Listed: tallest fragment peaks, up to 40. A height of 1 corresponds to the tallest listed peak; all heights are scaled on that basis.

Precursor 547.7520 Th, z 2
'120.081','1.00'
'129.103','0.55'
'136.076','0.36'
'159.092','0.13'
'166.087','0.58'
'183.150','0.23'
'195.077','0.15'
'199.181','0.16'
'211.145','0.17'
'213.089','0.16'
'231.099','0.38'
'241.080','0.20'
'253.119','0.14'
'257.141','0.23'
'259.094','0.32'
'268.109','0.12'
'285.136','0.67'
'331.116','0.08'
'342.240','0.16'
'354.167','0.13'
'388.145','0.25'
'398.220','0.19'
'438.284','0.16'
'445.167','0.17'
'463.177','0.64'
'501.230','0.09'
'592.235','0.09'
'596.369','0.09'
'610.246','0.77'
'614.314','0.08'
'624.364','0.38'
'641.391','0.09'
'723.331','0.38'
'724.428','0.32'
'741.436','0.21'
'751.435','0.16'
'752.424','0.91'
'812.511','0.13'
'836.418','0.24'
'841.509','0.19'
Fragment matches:
Imm-F: 120.081
y1: 166.087
a2: 231.099
b2-H2O: 241.080
int FH-CO: 257.141
b2: 259.094
int FH: 285.136
b3-H2O: 354.167
int FHC: 388.145
int IFH: 398.220
y4-H2O: 445.167
y4: 463.177
int IFHC: 501.230
y5: 610.246
y6: 723.331
y7: 836.418
Hits:
1. EELIFHCGF (firm, 99%)
PTMs: none | Chemical formula: C51H71N11O14S | Calculated monoisotopic mass: 1093.4903 Da | Precursor error: -0.7 ppm | Share of listed intensity explained: 54% | Backbone bonds with an ion: 5 of 8 | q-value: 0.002 | Taxon: Homo sapiens | Precursor neutral mass: 1093.489 Da

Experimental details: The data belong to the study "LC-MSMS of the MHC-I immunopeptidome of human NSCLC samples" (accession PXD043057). Sample species: Homo sapiens. Conditions of this sample: material: lung tumor tissue; clinical group: non-small cell lung carcinoma; extract: MHC class I immunoprecipitation (W6/32), eluted peptides. No protease step here; the peptides were measured undigested. The experiment used orbitrap as its mass spectrometer.